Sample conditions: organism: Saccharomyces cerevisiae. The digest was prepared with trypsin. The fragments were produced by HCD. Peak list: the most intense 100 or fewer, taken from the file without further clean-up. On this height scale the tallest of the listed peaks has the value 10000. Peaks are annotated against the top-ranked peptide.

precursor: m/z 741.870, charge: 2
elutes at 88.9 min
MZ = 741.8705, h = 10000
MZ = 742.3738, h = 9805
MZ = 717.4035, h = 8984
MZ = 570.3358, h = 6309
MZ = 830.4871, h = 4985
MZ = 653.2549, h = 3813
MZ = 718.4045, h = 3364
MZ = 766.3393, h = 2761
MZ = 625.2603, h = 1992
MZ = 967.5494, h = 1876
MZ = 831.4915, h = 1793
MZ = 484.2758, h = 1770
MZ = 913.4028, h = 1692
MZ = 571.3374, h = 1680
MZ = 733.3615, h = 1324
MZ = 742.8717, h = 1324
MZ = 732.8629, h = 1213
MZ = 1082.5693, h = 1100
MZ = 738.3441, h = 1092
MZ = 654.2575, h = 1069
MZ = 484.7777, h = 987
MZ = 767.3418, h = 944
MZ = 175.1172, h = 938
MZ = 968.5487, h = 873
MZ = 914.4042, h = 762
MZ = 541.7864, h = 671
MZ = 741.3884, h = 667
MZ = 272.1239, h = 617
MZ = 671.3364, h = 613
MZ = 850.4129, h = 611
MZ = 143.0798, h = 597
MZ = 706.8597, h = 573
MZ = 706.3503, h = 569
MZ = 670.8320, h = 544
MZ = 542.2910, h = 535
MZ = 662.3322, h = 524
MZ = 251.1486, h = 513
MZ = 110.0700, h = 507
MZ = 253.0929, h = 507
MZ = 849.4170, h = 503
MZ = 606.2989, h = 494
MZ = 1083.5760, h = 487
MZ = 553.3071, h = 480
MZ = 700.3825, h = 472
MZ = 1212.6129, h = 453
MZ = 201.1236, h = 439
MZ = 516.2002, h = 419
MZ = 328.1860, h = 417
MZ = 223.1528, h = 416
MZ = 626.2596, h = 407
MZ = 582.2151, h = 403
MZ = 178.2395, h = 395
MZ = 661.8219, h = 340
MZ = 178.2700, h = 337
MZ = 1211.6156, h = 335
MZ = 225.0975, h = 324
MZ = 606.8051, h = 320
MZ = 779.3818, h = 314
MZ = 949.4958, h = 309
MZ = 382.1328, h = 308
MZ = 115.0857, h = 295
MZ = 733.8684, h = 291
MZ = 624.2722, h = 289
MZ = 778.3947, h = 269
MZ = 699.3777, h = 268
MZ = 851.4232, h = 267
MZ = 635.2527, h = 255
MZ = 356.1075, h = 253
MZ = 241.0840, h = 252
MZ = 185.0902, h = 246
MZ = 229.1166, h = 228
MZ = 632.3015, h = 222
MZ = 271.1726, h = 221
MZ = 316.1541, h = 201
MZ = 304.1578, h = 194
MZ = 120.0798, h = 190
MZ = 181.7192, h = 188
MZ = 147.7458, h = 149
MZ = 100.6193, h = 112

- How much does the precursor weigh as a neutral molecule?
  (m/z − 1.00728) × 2 = 1481.725 Da.

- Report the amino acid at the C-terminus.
  Arginine, R.

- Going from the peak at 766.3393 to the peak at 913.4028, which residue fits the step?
  The separation is 147.0635, consistent with phenylalanine (F) at residue mass 147.0684.

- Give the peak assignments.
  110.0700 [H immonium], 115.0857 [a2], 120.0798 [F immonium], 143.0798 [b2], 175.1172 [y1], 223.1528 [int(HI-28)], 225.0975 [int(DH-28)], 251.1486 [int(HI)], 253.0929 [int(DH)], 271.1726 [y2-17], 272.1239 [b3], 382.1328 [int(EDH)], 484.2758 [y8^2], 484.7777 [y8^2 13C], 541.7864 [y9^2], 542.2910 [y9^2 13C], 553.3071 [y5-17], 570.3358 [y5], 571.3374 [y5 13C], 625.2603 [a6], 626.2596 [a6 13C], 653.2549 [b6], 654.2575 [b6 13C], 661.8219 [y11-18^2], 670.8320 [y11^2], 671.3364 [y11^2 13C], 700.3825 [y6-17], 706.3503 [y12^2], 717.4035 [y6], 718.4045 [y6 13C], 732.8629 [precursor-18^2], 733.3615 [precursor-17^2], 733.8684 [precursor-17^2 13C], 738.3441 [a7], 741.8705 [precursor^2], 742.3738 [precursor^2 13C], 742.8717 [precursor^2 13C2], 766.3393 [b7], 767.3418 [b7 13C], 830.4871 [y7], 831.4915 [y7 13C], 913.4028 [b8], 914.4042 [b8 13C], 967.5494 [y8], 968.5487 [y8 13C], 1082.5693 [y9], 1083.5760 [y9 13C], 1211.6156 [y10], 1212.6129 [y10 13C]

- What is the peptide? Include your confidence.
  AAEEDHIFPANLR
Chance of being right: 99%

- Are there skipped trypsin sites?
  No, none.

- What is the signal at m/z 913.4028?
  Ion: b8. m/z: 913.4028. Corresponds to the first 8 residues (AAEEDHIF), charge 1+.

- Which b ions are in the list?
  b2, b3, b6, b7 and b8.

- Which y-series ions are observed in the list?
  y1, y5, y6, y7, y8, y9, y10, y11 and y12.